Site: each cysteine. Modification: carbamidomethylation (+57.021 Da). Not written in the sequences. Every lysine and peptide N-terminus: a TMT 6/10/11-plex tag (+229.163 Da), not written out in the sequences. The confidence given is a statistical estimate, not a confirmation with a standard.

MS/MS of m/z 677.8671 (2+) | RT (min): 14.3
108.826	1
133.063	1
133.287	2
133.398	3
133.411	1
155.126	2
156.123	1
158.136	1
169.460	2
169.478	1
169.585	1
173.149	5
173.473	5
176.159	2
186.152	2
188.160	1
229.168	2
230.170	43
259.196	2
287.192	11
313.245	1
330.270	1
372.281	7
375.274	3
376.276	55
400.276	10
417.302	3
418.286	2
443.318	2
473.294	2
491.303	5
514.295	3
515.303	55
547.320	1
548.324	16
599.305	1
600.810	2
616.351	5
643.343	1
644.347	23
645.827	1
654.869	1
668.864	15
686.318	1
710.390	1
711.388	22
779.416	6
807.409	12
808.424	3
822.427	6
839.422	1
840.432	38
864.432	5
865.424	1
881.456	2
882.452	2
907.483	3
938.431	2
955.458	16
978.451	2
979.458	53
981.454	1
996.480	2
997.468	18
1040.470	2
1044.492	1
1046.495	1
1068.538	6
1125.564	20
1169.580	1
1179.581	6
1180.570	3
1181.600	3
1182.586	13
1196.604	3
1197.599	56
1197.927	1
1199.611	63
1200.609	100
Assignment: GLDEYGDK - very high
PTMs: only the fixed ones
Theoretical neutral mass: 1353.7182 Da
Explained intensity: 53%
Backbone bonds with an ion: 7 of 7
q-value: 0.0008
Observed mass: 1353.720 Da
Order not fixed by the main ion series: none
What each peak is:
m/z 230.170: tag ion
m/z 259.196: a1
m/z 287.192: b1
m/z 372.281: a2
m/z 376.276: y1
m/z 400.276: b2
m/z 473.294: y2-H2O
m/z 491.303: y2
m/z 515.303: b3
m/z 548.324: y3
m/z 616.351: a4
m/z 644.347: b4
m/z 668.864: precursor-H2O²⁺
m/z 711.388: y4
m/z 779.416: a5
m/z 807.409: b5
m/z 822.427: y5-H2O
m/z 840.432: y5
m/z 864.432: b6
m/z 938.431: y6-NH3
m/z 955.458: y6
m/z 979.458: b7
m/z 1068.538: y7

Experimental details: Biological source: Chlamydomonas reinhardtii. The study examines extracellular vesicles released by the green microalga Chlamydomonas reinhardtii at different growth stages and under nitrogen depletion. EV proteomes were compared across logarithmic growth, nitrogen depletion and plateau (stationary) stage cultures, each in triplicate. Experimental condition: material: extracellular vesicles from culture medium. The sample was digested using trypsin. Mass spectrometer Orbitrap Fusion, fragmentation HCD.